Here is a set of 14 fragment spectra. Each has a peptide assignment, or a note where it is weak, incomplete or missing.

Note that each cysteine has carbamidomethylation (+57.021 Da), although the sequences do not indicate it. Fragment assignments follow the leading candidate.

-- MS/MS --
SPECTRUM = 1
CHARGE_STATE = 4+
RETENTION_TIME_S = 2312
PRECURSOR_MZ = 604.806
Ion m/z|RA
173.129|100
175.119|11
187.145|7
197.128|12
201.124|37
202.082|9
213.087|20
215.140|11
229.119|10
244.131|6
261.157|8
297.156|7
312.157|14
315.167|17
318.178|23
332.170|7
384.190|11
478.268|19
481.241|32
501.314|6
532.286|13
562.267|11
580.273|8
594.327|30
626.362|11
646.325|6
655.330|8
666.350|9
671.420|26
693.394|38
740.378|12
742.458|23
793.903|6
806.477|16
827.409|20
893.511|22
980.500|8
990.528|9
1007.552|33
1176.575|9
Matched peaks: 175.12 y1, 332.17 b3-H2O, 532.29 y4, 562.27 b5-H2O, 580.27 b5, 655.33 b12-H2O 2+, 740.38 y6, 793.90 y14 2+, 827.41 y7, 1176.58 y10
Peptide: (ac)-HGITELHPDVVSYVSHATQQR 0.35
Observed mass: 2415.195 Da

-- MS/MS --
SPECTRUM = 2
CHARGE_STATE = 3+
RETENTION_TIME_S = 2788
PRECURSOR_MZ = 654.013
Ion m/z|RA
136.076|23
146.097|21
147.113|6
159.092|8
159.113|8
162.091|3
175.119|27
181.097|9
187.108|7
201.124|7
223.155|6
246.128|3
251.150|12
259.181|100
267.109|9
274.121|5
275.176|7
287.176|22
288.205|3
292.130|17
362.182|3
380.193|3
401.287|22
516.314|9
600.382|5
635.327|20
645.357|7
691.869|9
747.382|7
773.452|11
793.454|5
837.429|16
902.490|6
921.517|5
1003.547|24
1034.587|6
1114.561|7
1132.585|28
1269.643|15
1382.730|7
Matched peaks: 136.08 immonium Y, 146.10 a1, 175.12 y1, 223.16 int(LH-CO), 251.15 int(LH), 259.18 a2, 267.11 int(HE), 287.18 b2, 288.21 y2, 292.13 int(YQ), 362.18 int(LHE-H2O), 380.19 int(LHE), 401.29 y3, 516.31 y4, 635.33 y10 2+, 645.36 y5, 691.87 y11 2+, 747.38 y12-NH3 2+, 773.45 y6, 837.43 y13 2+, 902.49 y7, 1003.55 y8, 1132.59 y9, 1269.64 y10, 1382.73 y11
Peptide: (+26)-FLYQLHETEKEDLIR 0.80
Observed mass: 1959.017 Da

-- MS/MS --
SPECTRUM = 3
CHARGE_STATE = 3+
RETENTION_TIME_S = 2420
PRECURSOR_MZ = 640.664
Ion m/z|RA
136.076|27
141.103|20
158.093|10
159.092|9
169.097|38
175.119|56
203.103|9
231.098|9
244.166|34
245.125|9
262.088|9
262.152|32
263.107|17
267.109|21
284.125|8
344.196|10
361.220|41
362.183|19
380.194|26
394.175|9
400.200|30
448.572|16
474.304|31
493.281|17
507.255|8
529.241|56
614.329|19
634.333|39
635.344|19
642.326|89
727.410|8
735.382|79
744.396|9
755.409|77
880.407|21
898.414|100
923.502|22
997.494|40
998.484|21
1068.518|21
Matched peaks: 136.08 immonium Y, 141.10 int(PA-CO), 158.09 y1-NH3, 169.10 int(PA), 175.12 y1, 262.09 int(TC), 262.15 y2, 263.11 int(VM(diox)), 267.11 int(HE), 344.20 y3-NH3, 361.22 y3, 362.18 int(HEL-H2O), 380.19 int(HEL), 400.20 b3, 474.30 y4, 493.28 int(HELI), 529.24 b4, 614.33 a5, 634.33 y5, 642.33 b5, 727.41 a6, 735.38 y6, 755.41 b6, 880.41 y7-H2O, 898.41 y7, 923.50 b8, 1068.52 y9
Peptide: YVHELIPAVM(diox)TCIVSR 0.90
Modified residues: dioxidation on M10 | Intensity explained: 82% | Backbone bonds with an ion: 13 of 15 | Protein's organism: Homo sapiens | Observed mass: 1918.970 Da | Residues whose order the peaks leave open: Y1-H3

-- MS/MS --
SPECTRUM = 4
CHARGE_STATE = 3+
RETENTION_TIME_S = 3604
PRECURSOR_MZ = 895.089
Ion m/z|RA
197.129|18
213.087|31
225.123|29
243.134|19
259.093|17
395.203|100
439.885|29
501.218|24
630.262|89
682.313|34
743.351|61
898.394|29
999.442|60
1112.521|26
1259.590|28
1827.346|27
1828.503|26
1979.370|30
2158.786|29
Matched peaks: 213.09 int(PD), 225.12 b2-H2O, 243.13 b2, 259.09 int(EE), 395.20 y3, 501.22 b4, 630.26 b5, 682.31 y6, 743.35 b6, 898.39 y8, 999.44 y9, 1112.52 y10, 1259.59 y11
Peptide: (ac)-LSEEEILENPDLFLTSEATDYGR 0.40
Observed mass: 2682.245 Da

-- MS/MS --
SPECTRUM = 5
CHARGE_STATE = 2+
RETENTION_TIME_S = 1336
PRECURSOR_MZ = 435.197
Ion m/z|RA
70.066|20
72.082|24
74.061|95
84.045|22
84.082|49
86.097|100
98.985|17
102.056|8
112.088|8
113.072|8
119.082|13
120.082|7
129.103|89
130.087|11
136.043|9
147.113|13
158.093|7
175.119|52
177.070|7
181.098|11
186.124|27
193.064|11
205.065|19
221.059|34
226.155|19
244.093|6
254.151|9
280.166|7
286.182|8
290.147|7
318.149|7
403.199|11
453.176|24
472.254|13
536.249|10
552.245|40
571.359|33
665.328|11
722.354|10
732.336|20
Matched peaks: 72.08 immonium V, 86.10 immonium L/I, 112.09 immonium R-NH3, 158.09 y1-NH3, 175.12 y1, 177.07 a2, 205.07 b2, 254.15 b3-CH4SO, 290.15 y2, 318.15 b3, 403.20 parent-CH4SO 2+, 453.18 y3, 552.25 y4, 665.33 y5, 722.35 y6
Peptide: M(ox)GLVM(diox)DR 0.90
Modified residues: oxidation on M1 and dioxidation on M5 | Intensity explained: 37% | Backbone bonds with an ion: 6 of 6 | Protein's organism: Homo sapiens | Observed mass: 868.379 Da | Residues whose order the peaks leave open: none

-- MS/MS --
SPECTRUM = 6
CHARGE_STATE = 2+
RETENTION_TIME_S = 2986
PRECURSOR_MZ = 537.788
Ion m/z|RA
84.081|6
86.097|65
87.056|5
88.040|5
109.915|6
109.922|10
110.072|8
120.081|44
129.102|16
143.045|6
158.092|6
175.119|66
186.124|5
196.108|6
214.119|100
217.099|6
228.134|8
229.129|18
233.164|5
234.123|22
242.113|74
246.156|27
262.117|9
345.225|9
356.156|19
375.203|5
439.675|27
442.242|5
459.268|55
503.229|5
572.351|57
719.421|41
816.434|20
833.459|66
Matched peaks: 86.10 immonium L/I, 87.06 immonium N, 120.08 immonium F, 143.05 b2, 158.09 y1-NH3, 175.12 y1, 214.12 a3, 228.13 int(LN), 229.13 y2-NH3, 234.12 int(NF-CO), 242.11 b3, 246.16 y2, 262.12 int(NF), 345.23 y3, 356.16 b4, 375.20 int(NFL), 442.24 y4-NH3, 459.27 y4, 503.23 b5, 572.35 y5, 719.42 y6, 816.43 y7-NH3, 833.46 y7
Peptide: (fo)-GGVNFLNVAR 0.90
Modified residues: formylation on the N-terminus | Intensity explained: 88% | Backbone bonds with an ion: 8 of 9 | Protein's organism: Homo sapiens | Observed mass: 1073.561 Da | Residues whose order the peaks leave open: G1-G2

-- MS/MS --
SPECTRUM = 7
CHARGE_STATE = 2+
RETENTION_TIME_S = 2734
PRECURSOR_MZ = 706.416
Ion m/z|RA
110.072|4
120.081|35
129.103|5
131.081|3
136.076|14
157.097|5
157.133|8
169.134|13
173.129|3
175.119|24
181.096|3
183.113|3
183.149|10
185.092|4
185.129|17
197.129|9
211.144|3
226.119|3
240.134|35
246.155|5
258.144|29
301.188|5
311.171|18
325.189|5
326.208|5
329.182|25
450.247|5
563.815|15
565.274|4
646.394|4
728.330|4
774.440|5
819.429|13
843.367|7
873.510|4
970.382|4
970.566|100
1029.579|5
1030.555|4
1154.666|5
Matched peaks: 157.13 int(IA-CO), 169.13 int(PV-CO), 175.12 y1, 183.15 int(LP-CO), 185.13 int(IA), 197.13 int(PV), 211.14 int(LP), 240.13 b3-H2O, 246.16 y2, 258.14 b3, 301.19 a4, 311.17 b4-H2O, 329.18 b4, 646.39 y6, 774.44 y7, 873.51 y8, 970.57 y9, 1154.67 y11
Peptide: GSIALPVQTLVSAR 0.99
Modified residues: none | Intensity explained: 68% | Backbone bonds with an ion: 8 of 13 | Protein's organism: Homo sapiens | Observed mass: 1410.817 Da | Residues whose order the peaks leave open: G1-I3, T9-S12

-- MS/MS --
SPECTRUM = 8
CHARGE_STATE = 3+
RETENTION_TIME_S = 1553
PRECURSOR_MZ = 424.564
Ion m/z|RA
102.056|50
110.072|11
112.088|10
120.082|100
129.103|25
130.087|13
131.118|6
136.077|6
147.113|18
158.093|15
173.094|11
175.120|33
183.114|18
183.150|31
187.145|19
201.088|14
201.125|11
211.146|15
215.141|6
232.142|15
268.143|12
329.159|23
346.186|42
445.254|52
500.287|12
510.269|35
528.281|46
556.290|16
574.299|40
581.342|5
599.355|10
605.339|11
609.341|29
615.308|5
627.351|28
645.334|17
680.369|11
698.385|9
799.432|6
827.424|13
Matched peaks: 102.06 a1, 112.09 immonium R-NH3, 158.09 y1-NH3, 173.09 int(AE-CO), 175.12 y1, 201.09 int(AE), 232.14 y2, 268.14 b2-H2O, 329.16 y3-NH3, 346.19 y3, 445.25 y4, 500.29 a4, 510.27 b4-H2O, 528.28 b4, 556.29 y5-H2O, 574.30 y5, 599.36 a5, 609.34 b5-H2O, 627.35 b5, 645.33 y6, 698.39 b6, 799.43 a7, 827.42 b7
Peptide: (ac)-SRLEVAEVNGR 0.90
Modified residues: acetylation on the N-terminus | Intensity explained: 63% | Backbone bonds with an ion: 7 of 10 | Protein's organism: Homo sapiens | Observed mass: 1270.670 Da | Residues whose order the peaks leave open: S1-E4

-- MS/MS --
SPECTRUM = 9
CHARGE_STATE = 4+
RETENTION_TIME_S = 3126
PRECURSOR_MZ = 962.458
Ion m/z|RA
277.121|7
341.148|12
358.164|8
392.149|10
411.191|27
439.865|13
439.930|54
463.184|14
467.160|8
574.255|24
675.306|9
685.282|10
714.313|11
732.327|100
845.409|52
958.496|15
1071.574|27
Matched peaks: 277.12 int(FE), 341.15 int(PEN), 358.16 int(EDL), 392.15 int(FED), 411.19 y3, 463.18 b4, 574.26 y4, 675.31 y5, 685.28 int(PENSQE), 714.31 y6-H2O, 732.33 y6, 845.41 y7, 958.50 y8, 1071.57 y9
Peptide: AFEDLETDDFTTATGHINLPENSQELLLGTYM(diox)TK 0.40
Observed mass: 3845.803 Da

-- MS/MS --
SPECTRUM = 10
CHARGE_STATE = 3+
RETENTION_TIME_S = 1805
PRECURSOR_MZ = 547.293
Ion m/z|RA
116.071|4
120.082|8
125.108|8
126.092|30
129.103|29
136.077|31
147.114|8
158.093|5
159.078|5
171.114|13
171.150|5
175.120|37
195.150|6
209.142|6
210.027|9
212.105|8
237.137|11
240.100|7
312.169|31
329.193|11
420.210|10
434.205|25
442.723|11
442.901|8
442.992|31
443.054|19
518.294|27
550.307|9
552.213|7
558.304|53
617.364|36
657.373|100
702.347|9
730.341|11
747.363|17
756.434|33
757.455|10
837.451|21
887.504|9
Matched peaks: 136.08 immonium Y, 158.09 y1-NH3, 159.08 int(GT), 171.11 b1, 175.12 y1, 209.14 int(HV-CO), 237.14 int(HV), 312.17 y3-NH3, 329.19 y3, 434.21 b7-NH3 2+, 442.72 b7 2+, 558.30 y6, 657.37 y7, 730.34 b6-NH3, 747.36 b6, 756.43 y8
Peptide: (ac)-KLDYGQHVVAGTPGR 0.85
Modified residues: acetylation on the N-terminus | Intensity explained: 56% | Backbone bonds with an ion: 7 of 14 | Protein's organism: Homo sapiens | Observed mass: 1638.857 Da | Residues whose order the peaks leave open: L2-Q6, A10-T12, P13-G14

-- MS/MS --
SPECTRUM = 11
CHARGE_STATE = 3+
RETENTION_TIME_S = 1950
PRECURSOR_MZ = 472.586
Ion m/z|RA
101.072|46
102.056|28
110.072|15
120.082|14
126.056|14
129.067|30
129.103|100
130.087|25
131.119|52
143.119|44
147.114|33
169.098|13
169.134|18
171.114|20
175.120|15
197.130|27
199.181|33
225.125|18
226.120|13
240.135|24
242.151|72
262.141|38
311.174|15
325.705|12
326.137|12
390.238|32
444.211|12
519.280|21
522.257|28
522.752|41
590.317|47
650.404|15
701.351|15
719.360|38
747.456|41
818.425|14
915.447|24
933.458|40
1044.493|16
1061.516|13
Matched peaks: 101.07 a2, 102.06 immonium E, 129.07 b2, 129.10 y1-H2O, 130.09 y1-NH3, 143.12 int(GL-CO), 147.11 y1, 171.11 int(GL), 242.15 b3, 262.14 y2, 390.24 y3, 444.21 int(AEKD), 519.28 y4, 522.26 y9-H2O 2+, 522.75 y9-NH3 2+, 590.32 y5, 701.35 y6-H2O, 719.36 y6, 818.43 y7, 915.45 y8-H2O, 933.46 y8, 1044.49 y9-NH3, 1061.52 y9
Peptide: AGLLQS(fo)VEAEKDK 0.90
Modified residues: formylation on S6 | Intensity explained: 69% | Backbone bonds with an ion: 11 of 12 | Protein's organism: Homo sapiens | Observed mass: 1414.736 Da | Residues whose order the peaks leave open: A1-G2

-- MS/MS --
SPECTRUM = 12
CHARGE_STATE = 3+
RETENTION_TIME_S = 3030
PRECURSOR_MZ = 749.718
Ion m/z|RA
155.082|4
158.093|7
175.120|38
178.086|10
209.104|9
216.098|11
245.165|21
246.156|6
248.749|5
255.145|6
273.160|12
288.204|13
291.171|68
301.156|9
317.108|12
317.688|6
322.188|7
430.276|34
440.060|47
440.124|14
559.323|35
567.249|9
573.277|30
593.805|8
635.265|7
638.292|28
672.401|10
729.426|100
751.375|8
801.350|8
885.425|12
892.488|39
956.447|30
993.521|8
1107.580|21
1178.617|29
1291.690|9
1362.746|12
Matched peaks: 158.09 y1-NH3, 175.12 y1, 209.10 int(HA), 216.10 int(NT), 288.20 y2, 291.17 a2, 301.16 b2-H2O, 317.11 int(SND), 322.19 int(IHA), 430.28 y4, 559.32 y5, 635.27 b5, 672.40 y6, 729.43 y7, 885.43 b7, 892.49 y8, 956.45 b8, 993.52 y9, 1107.58 y10, 1178.62 y11, 1291.69 y12, 1362.75 y13
Peptide: (ac)-LYSNDIHAIANTYGIEAALR 0.85
Modified residues: acetylation on the N-terminus | Intensity explained: 70% | Backbone bonds with an ion: 13 of 19 | Protein's organism: Homo sapiens | Observed mass: 2246.132 Da | Residues whose order the peaks leave open: L1-D5, I6-H7

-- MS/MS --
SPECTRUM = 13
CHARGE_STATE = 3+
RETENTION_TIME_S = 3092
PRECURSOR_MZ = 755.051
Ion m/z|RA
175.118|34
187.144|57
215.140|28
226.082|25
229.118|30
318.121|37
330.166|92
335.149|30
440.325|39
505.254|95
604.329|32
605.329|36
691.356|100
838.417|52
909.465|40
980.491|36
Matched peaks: 175.12 y1, 187.14 a2, 215.14 b2, 229.12 int(LD), 318.12 y2-NH3, 330.17 b3, 335.15 y2, 505.25 y4, 604.33 y5, 691.36 y6, 838.42 y7, 909.47 y8, 980.49 y9
Peptide: TLDLVQLEQNEAAFSVAVCR 0.99
Modified residues: only the fixed ones | Intensity explained: 87% | Backbone bonds with an ion: 10 of 19 | Protein's organism: Homo sapiens | Observed mass: 2262.131 Da | Residues whose order the peaks leave open: T1-L2, L4-E11, A17-V18

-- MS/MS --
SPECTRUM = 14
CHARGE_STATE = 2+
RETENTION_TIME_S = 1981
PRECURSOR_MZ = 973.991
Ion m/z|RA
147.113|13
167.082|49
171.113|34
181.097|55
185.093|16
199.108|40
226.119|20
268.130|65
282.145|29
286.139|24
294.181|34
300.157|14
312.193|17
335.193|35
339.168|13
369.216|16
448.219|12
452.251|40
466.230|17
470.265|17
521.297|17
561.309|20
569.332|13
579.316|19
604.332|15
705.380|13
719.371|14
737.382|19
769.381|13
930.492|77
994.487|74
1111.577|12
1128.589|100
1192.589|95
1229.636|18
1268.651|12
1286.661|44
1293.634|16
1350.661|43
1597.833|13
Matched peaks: 147.11 y1, 167.08 b2-H2O, 171.11 int(LG), 181.10 int(TP-H2O), 185.09 b2, 199.11 int(TP), 226.12 int(PQ), 268.13 b3-H2O, 282.15 int(TPT-H2O), 286.14 b3, 294.18 int(PTL-H2O), 300.16 int(TPT), 312.19 int(PTL), 335.19 y3, 369.22 int(PTLG), 466.23 b5-H2O, 470.27 int(PTLGT), 521.30 y5, 579.32 b6-H2O, 604.33 y6-CH4SO, 705.38 y7-CH4SO, 737.38 b8-H2O, 769.38 y7, 930.49 y9-CH4SO, 994.49 y9, 1128.59 y11-CH4SO, 1192.59 y11, 1229.64 y12-CH4SO, 1286.66 y13-CH4SO, 1293.63 y12, 1350.66 y13
Peptide: PSTPTLGTPTPQTM(ox)SVSTK 0.99
Modified residues: oxidation on M14 | Intensity explained: 88% | Backbone bonds with an ion: 10 of 18 | Protein's organism: Homo sapiens | Observed mass: 1945.967 Da | Residues whose order the peaks leave open: P1-S2, P4-L6, P9-T10, P11-Q12, T13-M14, S15-V16, S17-T18

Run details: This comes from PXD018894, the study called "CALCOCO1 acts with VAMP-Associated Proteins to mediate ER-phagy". Organism of origin: Homo sapiens. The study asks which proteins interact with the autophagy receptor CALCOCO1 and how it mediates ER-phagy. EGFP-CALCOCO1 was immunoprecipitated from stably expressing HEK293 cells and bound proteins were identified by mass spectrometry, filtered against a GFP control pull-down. Sample conditions: strain: Flp-In T-REx HEK293; material: cell lysate; genotype: stable expression of EGFP-CALCOCO1; treatment: bait: EGFP-CALCOCO1; extract: GFP immunoprecipitate. The peptides result from digestion with trypsin. Instrument: Q Exactive (fragmentation by HCD).